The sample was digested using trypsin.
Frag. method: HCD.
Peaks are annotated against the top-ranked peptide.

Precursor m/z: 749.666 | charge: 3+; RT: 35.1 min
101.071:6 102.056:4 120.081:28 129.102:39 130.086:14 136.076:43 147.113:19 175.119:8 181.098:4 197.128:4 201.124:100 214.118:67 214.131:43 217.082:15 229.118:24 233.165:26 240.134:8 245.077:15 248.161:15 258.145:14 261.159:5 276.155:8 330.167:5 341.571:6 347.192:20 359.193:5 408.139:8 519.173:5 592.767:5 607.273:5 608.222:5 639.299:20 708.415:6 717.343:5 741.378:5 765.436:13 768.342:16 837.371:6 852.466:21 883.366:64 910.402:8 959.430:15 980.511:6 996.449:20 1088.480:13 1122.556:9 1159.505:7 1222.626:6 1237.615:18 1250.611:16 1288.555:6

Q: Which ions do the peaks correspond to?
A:
y1+ +K	147.11
y2+ +E	276.16
y3+ +A	347.19
y5+ +YE	639.30
y6+ +E	768.34
y7+ +N[Deamidated]	883.37
y8+ +L	996.45
y9+ +Y	1159.51
y10+ +E	1288.56
y13++ +EKQ	837.37
b2+ +DL	229.12
b3+ +T	330.17
b8+	959.43
b9+ +E	1088.48
y1-H2O+	129.10
y1-NH3+	130.09
y2-H2O+	258.15
a2+	201.12
internal TD	217.08
internal DE	245.08
internal N[Deamidated]EY	408.14
imm Q	101.07
imm E	102.06
imm Y	136.08

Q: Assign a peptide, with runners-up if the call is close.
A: DLTDEEKQEYLN[Deamidated]EYEAEK 0.99

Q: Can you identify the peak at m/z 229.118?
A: The ion observed at m/z 229.118 is b2+. It represents the first 2 residues (DL), charge 1+.